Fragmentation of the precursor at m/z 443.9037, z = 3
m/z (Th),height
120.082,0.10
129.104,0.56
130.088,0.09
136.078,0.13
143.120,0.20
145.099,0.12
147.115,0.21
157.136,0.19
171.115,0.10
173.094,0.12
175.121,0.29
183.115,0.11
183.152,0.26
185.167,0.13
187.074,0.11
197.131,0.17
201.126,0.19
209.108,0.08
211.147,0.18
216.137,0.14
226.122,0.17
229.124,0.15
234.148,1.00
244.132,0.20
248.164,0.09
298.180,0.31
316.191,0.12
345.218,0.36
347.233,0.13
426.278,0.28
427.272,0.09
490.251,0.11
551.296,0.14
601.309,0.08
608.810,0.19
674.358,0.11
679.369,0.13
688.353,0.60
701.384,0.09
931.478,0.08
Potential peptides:
#1 IDAVDKPTPMSR, probability 99%
Modified residues: none; Molecular formula: C56H96N16O19S; Monoisotopic mass: 1328.6758 Da; Intensity explained: 22%; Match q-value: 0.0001; Order taken from the database: A3-V4, D5-K6, P7-T8, P9-S11
Labelled peaks:
y1: 175.12
a2: 201.13
b2: 229.12
y4: 490.25
y10^2: 551.30
y11^2: 608.81
y6: 688.35
y8: 931.48

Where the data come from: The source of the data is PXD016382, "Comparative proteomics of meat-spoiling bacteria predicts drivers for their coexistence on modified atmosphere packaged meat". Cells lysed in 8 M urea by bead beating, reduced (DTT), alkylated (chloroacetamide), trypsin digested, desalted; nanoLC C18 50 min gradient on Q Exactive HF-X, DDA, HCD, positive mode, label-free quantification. The sample: material: bacterial cells; medium: meat simulation medium; time: exponential growth phase. The enzyme used for digestion was trypsin. Acquisition: HCD on Q Exactive HF-X.